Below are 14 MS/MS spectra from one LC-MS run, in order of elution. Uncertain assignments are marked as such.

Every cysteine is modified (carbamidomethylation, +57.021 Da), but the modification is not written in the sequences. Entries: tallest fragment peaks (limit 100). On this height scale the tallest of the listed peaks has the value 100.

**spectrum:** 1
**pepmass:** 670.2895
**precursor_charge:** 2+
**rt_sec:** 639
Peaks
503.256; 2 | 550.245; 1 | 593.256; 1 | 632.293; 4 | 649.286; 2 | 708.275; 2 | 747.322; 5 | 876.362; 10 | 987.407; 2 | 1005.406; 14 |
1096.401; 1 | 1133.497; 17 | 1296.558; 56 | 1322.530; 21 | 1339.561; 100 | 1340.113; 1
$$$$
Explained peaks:
503.256 → y5
593.256 → b4
632.293 → y6
708.275 → b5
747.322 → y7
876.362 → y8
987.407 → y9-H2O
1005.406 → y9
1133.497 → y10
1339.561 → p
Putative peptide: (+43.01)-YKEEDEAEAGR
Estimated confidence: more likely than not
Other possibilities: none in contention
Precursor neutral mass: 1338.564 Da

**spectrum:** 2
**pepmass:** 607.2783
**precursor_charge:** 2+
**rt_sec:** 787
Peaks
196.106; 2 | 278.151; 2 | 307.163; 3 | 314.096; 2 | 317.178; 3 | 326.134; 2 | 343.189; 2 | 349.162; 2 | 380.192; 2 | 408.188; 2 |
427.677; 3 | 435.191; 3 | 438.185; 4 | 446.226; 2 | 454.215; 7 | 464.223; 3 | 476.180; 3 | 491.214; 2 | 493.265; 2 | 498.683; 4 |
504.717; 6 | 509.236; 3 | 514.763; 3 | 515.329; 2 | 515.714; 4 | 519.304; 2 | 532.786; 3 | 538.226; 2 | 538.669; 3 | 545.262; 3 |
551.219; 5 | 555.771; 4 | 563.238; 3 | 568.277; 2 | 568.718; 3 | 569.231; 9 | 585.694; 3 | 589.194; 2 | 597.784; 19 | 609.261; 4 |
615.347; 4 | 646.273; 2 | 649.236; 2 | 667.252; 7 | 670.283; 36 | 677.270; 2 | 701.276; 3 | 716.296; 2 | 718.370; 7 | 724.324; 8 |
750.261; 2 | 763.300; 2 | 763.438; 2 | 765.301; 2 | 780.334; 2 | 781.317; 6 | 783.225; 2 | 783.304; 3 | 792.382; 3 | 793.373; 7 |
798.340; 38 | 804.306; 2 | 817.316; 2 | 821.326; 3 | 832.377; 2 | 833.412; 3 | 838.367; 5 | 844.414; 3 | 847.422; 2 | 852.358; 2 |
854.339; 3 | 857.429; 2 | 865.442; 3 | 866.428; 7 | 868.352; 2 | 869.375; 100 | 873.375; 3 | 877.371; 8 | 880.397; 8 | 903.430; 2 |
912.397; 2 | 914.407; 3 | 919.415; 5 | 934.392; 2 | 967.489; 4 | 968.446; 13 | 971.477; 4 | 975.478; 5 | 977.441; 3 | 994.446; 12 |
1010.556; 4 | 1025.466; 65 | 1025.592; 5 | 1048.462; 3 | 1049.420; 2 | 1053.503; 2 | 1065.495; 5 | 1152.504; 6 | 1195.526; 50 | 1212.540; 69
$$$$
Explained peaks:
435.191 → y7(2+)
454.215 → y3
504.717 → y9-NH3(2+)
551.219 → y4-H2O
569.231 → y4
670.283 → y5
780.334 → y6-H2O
781.317 → y6-NH3
798.340 → y6
852.358 → y7-NH3
869.375 → y7
968.446 → y8
1025.466 → y9
1049.420 → b10-H2O
Putative peptide: STGVAQTDFCK
Estimated confidence: almost certain
Other possibilities: none in contention
Chemical formula: C50H80N14O19S | Mass error: -2.0 ppm | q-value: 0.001 | Precursor neutral mass: 1212.542 Da

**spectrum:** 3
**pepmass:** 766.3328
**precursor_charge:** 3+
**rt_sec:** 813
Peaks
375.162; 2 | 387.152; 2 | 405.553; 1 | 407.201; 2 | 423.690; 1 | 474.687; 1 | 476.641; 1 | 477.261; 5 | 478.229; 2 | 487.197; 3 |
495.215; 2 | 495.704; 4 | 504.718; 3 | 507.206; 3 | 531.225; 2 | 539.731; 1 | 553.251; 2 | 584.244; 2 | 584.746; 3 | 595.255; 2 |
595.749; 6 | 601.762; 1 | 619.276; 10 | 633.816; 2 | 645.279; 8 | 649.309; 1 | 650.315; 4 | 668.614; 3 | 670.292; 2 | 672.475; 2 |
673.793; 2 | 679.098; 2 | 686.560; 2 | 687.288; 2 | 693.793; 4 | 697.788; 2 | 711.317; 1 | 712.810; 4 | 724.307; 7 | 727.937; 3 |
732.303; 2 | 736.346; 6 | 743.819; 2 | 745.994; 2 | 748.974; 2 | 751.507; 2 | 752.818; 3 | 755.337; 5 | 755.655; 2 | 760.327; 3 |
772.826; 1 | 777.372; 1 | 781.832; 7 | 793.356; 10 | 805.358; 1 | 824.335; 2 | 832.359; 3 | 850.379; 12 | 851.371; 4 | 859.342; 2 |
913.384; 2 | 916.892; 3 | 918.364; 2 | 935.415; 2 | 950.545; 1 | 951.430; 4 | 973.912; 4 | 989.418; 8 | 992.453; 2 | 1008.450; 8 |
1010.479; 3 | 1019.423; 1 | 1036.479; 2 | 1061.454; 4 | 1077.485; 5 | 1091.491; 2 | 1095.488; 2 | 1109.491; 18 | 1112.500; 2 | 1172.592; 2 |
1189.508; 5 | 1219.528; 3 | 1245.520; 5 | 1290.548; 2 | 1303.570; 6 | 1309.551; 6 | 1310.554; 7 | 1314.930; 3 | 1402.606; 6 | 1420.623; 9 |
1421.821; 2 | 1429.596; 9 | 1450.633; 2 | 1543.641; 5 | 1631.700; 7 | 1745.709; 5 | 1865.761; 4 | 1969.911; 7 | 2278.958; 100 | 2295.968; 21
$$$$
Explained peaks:
407.201 → y3
495.215 → b9(2+)
553.251 → b5
619.276 → y13(2+)
645.279 → b12(2+)
649.309 → y6
673.793 → b13(2+)
711.317 → b7
724.307 → b14(2+)
736.346 → y7
743.819 → b15-H2O(2+)
752.818 → b15(2+)
760.327 → p-H2O(3+)
772.826 → b16-NH3(2+)
793.356 → y8
832.359 → y9-H2O
850.379 → y9
951.430 → y10
989.418 → b9
1008.450 → y11
1091.491 → y12-H2O
1109.491 → y12
1219.528 → y13-H2O
1429.596 → b14-H2O
1543.641 → b16-H2O
1631.700 → b17-NH3
1745.709 → b18-NH3
Putative peptide: AWHASGTYDAQTGTGGSNGATMR
Estimated confidence: almost certain
Other possibilities: none in contention
Chemical formula: C94H141N31O35S | Mass error: -7.0 ppm | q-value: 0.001 | Precursor neutral mass: 2295.977 Da

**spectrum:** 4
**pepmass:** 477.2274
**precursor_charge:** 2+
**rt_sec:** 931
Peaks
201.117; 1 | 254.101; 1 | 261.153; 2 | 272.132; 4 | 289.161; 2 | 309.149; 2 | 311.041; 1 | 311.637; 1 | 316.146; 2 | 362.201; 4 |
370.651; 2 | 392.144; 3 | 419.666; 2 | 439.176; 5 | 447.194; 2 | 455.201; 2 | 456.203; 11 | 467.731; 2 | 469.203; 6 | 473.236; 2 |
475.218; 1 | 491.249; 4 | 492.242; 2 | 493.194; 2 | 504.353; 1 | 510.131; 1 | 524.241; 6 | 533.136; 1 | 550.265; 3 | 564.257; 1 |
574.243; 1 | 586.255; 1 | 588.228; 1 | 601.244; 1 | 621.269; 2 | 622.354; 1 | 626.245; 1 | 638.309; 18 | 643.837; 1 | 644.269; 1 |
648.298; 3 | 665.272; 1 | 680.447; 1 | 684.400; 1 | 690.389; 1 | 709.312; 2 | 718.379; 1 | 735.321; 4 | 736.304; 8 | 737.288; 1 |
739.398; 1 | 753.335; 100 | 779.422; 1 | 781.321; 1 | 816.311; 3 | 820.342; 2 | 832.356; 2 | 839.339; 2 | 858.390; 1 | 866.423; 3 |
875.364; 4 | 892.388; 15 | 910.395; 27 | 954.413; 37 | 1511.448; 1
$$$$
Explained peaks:
261.153 → y2
316.146 → b3
362.201 → y3
392.144 → DFE internal
473.236 → y4-H2O
491.249 → y4
574.243 → b5-H2O
638.309 → y5
735.321 → y6-H2O
736.304 → y6-NH3
753.335 → y6
866.423 → y7
Putative peptide: SLDFETNK
Estimated confidence: almost certain
Other possibilities: none in contention
Chemical formula: C41H64N10O16 | Mass error: -10.4 ppm | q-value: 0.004 | Precursor neutral mass: 952.440 Da

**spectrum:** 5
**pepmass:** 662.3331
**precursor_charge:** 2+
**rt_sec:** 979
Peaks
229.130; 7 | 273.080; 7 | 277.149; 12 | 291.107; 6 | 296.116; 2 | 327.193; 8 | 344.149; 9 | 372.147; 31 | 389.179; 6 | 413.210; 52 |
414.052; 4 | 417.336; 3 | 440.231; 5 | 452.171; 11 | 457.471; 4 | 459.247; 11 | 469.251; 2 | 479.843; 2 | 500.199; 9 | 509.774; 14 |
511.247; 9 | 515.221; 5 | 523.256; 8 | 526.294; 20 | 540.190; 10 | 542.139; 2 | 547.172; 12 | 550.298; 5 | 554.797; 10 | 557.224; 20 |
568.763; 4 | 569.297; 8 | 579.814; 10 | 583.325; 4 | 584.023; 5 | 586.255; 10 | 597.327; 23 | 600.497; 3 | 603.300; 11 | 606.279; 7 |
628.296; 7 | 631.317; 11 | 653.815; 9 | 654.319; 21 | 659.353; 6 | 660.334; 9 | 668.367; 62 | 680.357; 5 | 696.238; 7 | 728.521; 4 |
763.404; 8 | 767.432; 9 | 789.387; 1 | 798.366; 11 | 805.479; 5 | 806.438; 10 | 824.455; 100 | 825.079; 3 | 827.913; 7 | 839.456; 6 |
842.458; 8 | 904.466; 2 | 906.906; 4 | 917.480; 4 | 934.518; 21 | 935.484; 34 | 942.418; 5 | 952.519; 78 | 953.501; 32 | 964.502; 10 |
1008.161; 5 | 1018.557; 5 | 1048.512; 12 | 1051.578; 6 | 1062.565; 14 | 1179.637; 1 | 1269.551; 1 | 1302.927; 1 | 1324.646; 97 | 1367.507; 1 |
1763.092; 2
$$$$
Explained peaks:
273.080 → b2
344.149 → a3
372.147 → b3
413.210 → y3
500.199 → b4
526.294 → y4
557.224 → b5
597.327 → y5
653.815 → p-NH3(2+)
668.367 → y6
767.432 → y7
798.366 → b8
806.438 → y8-H2O
824.455 → y8
935.484 → y9-NH3
952.519 → y9
1048.512 → b10
1051.578 → y10
Putative peptide: (+43.01)-DNVQGVAAIHEK
Estimated confidence: highly likely
Other possibilities: none in contention
Chemical formula: C55H90N18O20 | Mass error: -4.7 ppm | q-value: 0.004 | Precursor neutral mass: 1322.652 Da

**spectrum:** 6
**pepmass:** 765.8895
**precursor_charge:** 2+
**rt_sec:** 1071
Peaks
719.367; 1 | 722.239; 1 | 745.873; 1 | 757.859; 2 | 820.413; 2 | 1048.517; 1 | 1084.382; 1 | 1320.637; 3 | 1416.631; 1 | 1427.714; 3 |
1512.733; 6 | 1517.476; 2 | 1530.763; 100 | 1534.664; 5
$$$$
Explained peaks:
719.367 → y6
820.413 → y7
1048.517 → y9
1320.637 → y12
Putative peptide: PIGQSEVTQTDLSR
Estimated confidence: highly likely
Other possibilities: none in contention
Chemical formula: C63H107N19O25 | Mass error: -2.7 ppm | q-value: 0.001 | Precursor neutral mass: 1529.764 Da

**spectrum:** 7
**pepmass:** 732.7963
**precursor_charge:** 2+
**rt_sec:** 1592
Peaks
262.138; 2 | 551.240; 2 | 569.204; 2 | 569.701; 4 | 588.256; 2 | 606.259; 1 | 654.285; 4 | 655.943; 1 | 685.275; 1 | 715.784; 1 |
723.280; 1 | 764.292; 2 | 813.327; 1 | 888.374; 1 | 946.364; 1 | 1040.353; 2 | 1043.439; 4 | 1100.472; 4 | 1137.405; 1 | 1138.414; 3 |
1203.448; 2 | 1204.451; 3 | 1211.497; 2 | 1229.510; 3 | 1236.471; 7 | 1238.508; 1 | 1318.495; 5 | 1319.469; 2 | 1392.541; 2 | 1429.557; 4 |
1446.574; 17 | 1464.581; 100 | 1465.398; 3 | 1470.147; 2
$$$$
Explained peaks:
262.138 → y2
569.204 → y9(2+)
588.256 → y4
685.275 → y5-NH3
1040.353 → y8
1137.405 → y9
1203.448 → b10
1204.451 → b10 isotope
1236.471 → y10
1318.495 → b11
1464.581 → p
Putative peptide: VEVPGVENYYDK and an iron(III) ion in place of three protons (+52.911 Da), position not fixed by the fragments
Estimated confidence: about even
Other possibilities: none in contention
Precursor neutral mass: 1463.578 Da

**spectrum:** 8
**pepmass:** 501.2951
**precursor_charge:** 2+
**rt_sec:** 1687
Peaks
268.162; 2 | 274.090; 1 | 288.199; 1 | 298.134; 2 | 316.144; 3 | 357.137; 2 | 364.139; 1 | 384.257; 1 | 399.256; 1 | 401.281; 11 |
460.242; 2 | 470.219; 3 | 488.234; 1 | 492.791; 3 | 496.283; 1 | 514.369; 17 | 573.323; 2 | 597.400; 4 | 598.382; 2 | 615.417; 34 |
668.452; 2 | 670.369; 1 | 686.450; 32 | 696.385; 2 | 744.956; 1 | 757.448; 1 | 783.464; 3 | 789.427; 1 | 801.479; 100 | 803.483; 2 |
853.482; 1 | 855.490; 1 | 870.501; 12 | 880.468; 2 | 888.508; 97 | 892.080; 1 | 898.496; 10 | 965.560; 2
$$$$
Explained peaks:
288.199 → y2
298.134 → b3-H2O
316.144 → b3
384.257 → y3-NH3
399.256 → ATIL internal
401.281 → y3
470.219 → b5-H2O
488.234 → b5
492.791 → p-NH3(2+)
514.369 → y4
597.400 → y5-H2O
598.382 → y5-NH3
615.417 → y5
668.452 → y6-H2O
686.450 → y6
696.385 → b7-H2O
783.464 → y7-H2O
801.479 → y7
870.501 → y8-H2O
888.508 → y8
Putative peptide: LSDATILLR
Estimated confidence: almost certain
Other possibilities: none in contention
Chemical formula: C44H80N12O14 | Mass error: -16.0 ppm | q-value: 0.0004 | Precursor neutral mass: 1000.576 Da

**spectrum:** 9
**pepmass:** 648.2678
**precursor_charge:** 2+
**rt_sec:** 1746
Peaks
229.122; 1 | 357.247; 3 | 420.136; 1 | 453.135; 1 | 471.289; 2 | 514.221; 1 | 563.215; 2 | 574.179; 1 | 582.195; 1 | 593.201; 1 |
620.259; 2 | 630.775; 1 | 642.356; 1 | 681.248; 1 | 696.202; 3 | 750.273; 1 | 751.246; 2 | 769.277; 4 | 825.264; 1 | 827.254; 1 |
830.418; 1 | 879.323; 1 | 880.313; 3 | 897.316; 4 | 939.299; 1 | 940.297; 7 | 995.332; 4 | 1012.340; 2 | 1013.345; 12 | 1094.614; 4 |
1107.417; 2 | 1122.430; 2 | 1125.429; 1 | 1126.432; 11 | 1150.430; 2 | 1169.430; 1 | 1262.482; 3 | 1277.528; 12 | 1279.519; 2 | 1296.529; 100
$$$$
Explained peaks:
357.247 → y3
471.289 → y4
563.215 → y9(2+)
696.202 → b6
750.273 → y6-H2O
751.246 → y6-NH3
897.316 → y7
939.299 → b8
995.332 → y8-NH3
1012.340 → y8
1107.417 → y9-H2O
1125.429 → y9
Putative peptide: GILDEDENPLK + an iron(III) ion in place of three protons (+52.911 Da) (site open)
Estimated confidence: about even
Other possibilities: none in contention
Precursor neutral mass: 1294.521 Da

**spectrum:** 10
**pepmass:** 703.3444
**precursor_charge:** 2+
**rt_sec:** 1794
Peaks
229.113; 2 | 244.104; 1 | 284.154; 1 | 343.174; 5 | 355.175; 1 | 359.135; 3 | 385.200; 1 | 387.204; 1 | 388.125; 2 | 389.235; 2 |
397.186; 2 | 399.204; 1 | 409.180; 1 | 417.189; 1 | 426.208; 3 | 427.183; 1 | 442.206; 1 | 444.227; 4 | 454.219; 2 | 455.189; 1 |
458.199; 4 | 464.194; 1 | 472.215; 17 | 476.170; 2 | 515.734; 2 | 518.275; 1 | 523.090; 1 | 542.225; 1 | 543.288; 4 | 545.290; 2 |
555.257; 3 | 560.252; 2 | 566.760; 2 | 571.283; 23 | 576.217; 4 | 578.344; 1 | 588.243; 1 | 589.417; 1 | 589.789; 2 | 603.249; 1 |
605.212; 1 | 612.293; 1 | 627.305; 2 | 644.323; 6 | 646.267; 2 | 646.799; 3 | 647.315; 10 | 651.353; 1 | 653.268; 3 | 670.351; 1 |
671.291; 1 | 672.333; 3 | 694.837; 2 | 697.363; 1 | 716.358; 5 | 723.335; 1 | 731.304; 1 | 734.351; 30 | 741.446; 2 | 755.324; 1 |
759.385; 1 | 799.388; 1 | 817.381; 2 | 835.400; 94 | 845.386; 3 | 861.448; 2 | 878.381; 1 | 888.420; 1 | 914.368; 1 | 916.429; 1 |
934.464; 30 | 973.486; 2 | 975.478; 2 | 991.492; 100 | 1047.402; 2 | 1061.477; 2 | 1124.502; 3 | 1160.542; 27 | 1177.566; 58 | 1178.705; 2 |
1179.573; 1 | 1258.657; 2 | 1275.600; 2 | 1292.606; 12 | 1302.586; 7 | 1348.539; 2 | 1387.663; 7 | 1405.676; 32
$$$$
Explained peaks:
229.113 → b2
244.104 → WG internal
343.174 → WGV internal
359.135 → DWG internal
387.204 → a3
389.235 → y3
397.186 → b3-H2O
458.199 → DWGV internal
472.215 → b4
518.275 → y4
543.288 → a5
571.283 → b5
646.799 → y11(2+)
647.315 → y5
672.333 → b6
694.837 → p-NH3(2+)
734.351 → y6
817.381 → y7-H2O
835.400 → y7
888.420 → b8
934.464 → y8
973.486 → y9-H2O
991.492 → y9
1160.542 → y10-NH3
1177.566 → y10
1292.606 → y11
1405.676 → p
Putative peptide: LDWGVTSEEELK
Estimated confidence: almost certain
Other possibilities: none in contention
Chemical formula: C62H96N14O23 | Mass error: -2.2 ppm | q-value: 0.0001 | Precursor neutral mass: 1404.674 Da

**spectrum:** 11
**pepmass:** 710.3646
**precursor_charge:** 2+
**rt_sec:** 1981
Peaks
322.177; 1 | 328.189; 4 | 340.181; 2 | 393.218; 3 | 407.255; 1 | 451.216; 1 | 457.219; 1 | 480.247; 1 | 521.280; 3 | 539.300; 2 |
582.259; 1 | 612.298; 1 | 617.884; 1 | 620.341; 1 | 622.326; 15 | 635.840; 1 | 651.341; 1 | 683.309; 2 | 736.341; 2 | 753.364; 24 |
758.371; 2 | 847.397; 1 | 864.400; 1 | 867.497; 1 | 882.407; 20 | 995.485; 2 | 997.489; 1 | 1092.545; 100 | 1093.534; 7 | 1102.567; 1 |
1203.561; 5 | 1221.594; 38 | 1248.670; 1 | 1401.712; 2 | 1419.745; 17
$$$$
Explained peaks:
328.189 → b3
393.218 → y3
521.280 → y4
622.326 → y5
736.341 → y6-NH3
753.364 → y6
864.400 → y7-H2O
882.407 → y7
995.485 → y8
1092.545 → y9
1203.561 → y10-H2O
1221.594 → y10
Putative peptide: VVEPLEMTQAFR
Estimated confidence: almost certain
Other possibilities: none in contention
Chemical formula: C63H102N16O19S | Mass error: -5.7 ppm | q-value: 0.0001 | Precursor neutral mass: 1418.715 Da

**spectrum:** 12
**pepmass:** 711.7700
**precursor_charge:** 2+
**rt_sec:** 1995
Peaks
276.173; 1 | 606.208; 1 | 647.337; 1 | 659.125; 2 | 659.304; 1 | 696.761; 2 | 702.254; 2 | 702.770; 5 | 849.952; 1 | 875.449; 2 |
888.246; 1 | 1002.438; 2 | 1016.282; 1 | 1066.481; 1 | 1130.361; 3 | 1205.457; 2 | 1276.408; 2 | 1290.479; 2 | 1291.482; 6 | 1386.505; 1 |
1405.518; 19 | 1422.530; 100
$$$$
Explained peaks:
276.173 → y2-H2O
647.337 → y5-H2O
659.125 → b5
702.770 → p-H2O(2+)
875.449 → y7-H2O
1016.282 → b8
1276.408 → b10
1291.482 → y10
1422.530 → p
Putative peptide: MSEEEVEELFK, carrying an iron(III) ion in place of three protons (+52.911 Da) at an undetermined site
Estimated confidence: about even
Other possibilities: none in contention
Precursor neutral mass: 1421.525 Da

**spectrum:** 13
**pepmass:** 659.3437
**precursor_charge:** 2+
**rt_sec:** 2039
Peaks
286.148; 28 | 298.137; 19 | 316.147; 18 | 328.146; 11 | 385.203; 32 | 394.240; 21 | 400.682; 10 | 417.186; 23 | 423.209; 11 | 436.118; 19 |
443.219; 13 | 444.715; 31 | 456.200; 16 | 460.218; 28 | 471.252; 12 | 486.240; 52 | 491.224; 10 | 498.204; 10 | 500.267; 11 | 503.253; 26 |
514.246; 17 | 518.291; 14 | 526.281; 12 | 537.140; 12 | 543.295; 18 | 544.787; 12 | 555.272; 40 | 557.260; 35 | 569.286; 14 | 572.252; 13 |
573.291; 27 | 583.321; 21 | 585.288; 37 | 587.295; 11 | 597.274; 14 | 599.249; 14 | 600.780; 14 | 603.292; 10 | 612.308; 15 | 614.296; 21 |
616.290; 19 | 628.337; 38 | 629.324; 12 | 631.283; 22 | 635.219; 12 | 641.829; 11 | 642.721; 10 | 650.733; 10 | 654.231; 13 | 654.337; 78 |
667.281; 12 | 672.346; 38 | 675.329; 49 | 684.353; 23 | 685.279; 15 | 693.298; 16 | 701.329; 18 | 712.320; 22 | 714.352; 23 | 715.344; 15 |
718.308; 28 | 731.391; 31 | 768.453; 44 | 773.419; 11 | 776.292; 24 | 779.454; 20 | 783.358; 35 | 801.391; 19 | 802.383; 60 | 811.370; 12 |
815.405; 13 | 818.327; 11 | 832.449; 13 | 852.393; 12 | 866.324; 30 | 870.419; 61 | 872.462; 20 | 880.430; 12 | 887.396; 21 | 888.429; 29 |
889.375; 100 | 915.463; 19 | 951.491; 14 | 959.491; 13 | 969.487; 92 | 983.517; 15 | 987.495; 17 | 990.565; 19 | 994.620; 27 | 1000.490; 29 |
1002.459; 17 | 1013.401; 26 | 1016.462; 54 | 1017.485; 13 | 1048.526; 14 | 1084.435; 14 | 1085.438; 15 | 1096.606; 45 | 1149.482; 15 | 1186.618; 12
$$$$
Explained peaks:
298.137 → DVT-H2O internal
316.147 → DVT internal
385.203 → b4
500.267 → y5-NH3
555.272 → b6-H2O
573.291 → b6
628.337 → y6-H2O
629.324 → y6-NH3
654.337 → b7-H2O
672.346 → b7
801.391 → b8
815.405 → y8-NH3
832.449 → y8
870.419 → b9-H2O
888.429 → b9
915.463 → y9-H2O
969.487 → b10-H2O
987.495 → b10
1186.618 → b12
Putative peptide: AVDVTSVESVQAL
Estimated confidence: almost certain
Other possibilities: none in contention
Chemical formula: C56H96N14O22 | Mass error: -7.2 ppm | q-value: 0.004 | Precursor neutral mass: 1316.673 Da

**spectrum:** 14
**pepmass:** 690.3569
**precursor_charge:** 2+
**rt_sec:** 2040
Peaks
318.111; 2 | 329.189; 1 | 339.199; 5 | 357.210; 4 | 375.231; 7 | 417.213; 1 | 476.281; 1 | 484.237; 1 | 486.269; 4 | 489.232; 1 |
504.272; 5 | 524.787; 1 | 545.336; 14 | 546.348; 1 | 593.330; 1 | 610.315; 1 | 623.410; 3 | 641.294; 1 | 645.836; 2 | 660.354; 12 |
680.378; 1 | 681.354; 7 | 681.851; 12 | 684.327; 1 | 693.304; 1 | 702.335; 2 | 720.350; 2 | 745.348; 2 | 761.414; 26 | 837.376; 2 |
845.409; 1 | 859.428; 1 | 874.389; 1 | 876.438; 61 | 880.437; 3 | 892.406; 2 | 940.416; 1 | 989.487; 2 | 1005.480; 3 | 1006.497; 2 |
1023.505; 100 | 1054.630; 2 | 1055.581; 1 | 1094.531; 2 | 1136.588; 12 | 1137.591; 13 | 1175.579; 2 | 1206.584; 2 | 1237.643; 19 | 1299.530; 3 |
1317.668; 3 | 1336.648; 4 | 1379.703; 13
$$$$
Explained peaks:
339.199 → b4-H2O
357.210 → b4
375.231 → y3
476.281 → a5
486.269 → b5-H2O
504.272 → b5
545.336 → y5
610.315 → y11-H2O(2+)
645.836 → y12-H2O(2+)
660.354 → y6
681.354 → p-H2O(2+)
681.851 → p-NH3(2+)
702.335 → b7-H2O
720.350 → b7
761.414 → y7
874.389 → b9-H2O
876.438 → y8
892.406 → b9
1005.480 → b10
1023.505 → y9
1136.588 → y10
1137.591 → y10 isotope
1237.643 → y11
1379.703 → p
Putative peptide: AATLFDTDGISLR
Estimated confidence: almost certain
Other possibilities: none in contention
Chemical formula: C60H98N16O21 | Mass error: -7.2 ppm | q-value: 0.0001 | Precursor neutral mass: 1378.699 Da

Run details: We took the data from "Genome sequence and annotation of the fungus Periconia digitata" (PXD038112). organism=Periconia digitata. Experimental condition: strain: Y3 (CNCM I-4278); material: mycelium. The protease here was trypsin. Spectrometer: timsTOF Pro.